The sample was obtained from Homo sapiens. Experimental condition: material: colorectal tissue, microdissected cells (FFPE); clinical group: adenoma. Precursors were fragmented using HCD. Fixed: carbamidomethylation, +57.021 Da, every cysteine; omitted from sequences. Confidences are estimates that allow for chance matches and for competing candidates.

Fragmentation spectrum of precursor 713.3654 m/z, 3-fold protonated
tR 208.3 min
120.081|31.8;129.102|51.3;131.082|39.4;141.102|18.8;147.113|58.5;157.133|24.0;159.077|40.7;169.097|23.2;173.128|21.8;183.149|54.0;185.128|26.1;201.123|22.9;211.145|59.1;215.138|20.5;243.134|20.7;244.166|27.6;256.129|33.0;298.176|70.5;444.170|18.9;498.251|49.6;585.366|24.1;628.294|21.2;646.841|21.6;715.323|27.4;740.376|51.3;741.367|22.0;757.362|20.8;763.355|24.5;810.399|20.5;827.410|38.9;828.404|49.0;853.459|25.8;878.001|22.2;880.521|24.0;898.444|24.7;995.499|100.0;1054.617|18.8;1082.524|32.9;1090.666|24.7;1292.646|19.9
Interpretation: SASSELASLPLSPASPCHLTL
Confidence: 90%
Other candidates: none close
Modifications: only the fixed ones | Monoisotopic mass: 2137.0725 Da | Precursor mass error: +0.9 ppm | Cleavages seen: 7 of 20 | Protein: E3 ubiquitin-protein ligase RNF213 (RNF213, Q63HN8)
Ion assignments: 131.082 [a2], 141.102 [int(PA-CO)], 157.133 [int(LA-CO)], 159.077 [b2], 169.097 [int(PA)], 173.128 [int(SL-CO)], 183.149 [int(LP-CO)], 185.128 [int(LA)], 201.123 [int(SL)], 211.145 [int(LP)], 215.138 [y2-H2O], 243.134 [int(EL)], 256.129 [int(SPA)], 298.176 [int(SLP)], 444.170 [b5-H2O], 498.251 [y9++], 628.294 [b7-H2O], 646.841 [y12++], 715.323 [b8-H2O], 740.376 [y6], 827.410 [y7], 828.404 [b9-H2O], 898.444 [y8], 995.499 [y9], 1082.524 [y10], 1292.646 [y12]